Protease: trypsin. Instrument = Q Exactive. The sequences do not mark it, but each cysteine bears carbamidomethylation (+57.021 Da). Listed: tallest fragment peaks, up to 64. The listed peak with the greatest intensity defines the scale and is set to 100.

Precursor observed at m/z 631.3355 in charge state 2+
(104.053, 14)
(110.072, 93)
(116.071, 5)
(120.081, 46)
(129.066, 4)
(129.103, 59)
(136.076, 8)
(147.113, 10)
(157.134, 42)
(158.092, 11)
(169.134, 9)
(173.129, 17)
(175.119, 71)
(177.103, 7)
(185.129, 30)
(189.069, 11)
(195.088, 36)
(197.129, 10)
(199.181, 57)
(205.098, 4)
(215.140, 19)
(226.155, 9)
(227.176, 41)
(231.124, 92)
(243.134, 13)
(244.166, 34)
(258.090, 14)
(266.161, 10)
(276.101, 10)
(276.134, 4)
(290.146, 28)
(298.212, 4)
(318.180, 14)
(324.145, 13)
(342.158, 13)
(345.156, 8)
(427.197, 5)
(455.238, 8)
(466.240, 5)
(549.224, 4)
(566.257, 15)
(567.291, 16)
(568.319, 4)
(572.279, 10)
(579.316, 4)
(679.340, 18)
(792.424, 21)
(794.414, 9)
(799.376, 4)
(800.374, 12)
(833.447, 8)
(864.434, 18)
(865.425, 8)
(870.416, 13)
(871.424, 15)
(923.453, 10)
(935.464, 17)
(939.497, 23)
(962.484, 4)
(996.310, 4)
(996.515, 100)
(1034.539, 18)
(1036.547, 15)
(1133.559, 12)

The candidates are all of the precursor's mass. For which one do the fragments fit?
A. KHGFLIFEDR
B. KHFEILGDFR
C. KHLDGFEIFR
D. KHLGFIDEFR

A, sequence KHGFLIFEDR. Matching b and y ions: 9 for A, 5 for B, 5 for C and 7 for D.

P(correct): 99%
Fragment ions:
* 175.119 = y(1)
* 290.146 = y(2)
* 566.257 = y(4)
* 679.340 = y(5)
* 792.424 = y(6)
* 939.497 = y(7)
* 996.515 = y(8)
* 567.291 = y(9)²⁺
* 266.161 = b(2)
* 158.092 = y(1)-NH3
* 318.180 = int GFL
* 342.158 = int HGF
* 455.238 = int HGFL
* 110.072 = imm(H)
* 120.081 = imm(F)